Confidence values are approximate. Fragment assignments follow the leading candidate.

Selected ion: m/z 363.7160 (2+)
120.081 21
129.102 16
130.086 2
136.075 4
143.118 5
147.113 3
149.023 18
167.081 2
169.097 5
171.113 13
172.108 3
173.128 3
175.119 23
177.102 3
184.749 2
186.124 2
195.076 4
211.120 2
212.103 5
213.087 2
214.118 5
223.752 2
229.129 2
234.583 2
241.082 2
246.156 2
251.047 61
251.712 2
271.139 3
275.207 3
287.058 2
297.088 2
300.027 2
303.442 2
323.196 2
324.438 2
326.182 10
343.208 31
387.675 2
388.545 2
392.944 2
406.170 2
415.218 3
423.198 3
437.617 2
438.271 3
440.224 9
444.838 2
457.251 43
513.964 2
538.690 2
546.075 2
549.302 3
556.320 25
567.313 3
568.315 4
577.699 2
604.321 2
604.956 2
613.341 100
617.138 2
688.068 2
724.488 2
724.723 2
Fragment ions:
143.118 a2
169.097 int PA
171.113 b2
175.119 y1
186.124 int VN-CO
212.103 int NP
214.118 int VN
229.129 y4^2
246.156 y2
271.139 int GVN
326.182 y3-NH3
343.208 y3
440.224 y4-NH3
457.251 y4
556.320 y5
613.341 y6
Likeliest peptide: IGVNPAR - secure
Modifications: none
Mass error: -1.3 ppm
Share of listed intensity explained: 56%
Taxon: Chlamydomonas reinhardtii
Residues the ladder does not order: none

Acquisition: Material from Chlamydomonas reinhardtii was analysed. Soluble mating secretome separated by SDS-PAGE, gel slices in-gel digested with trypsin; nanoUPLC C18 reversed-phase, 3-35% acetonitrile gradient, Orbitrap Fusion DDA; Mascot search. The enzyme used for digestion was trypsin. Which instrument? Orbitrap Fusion.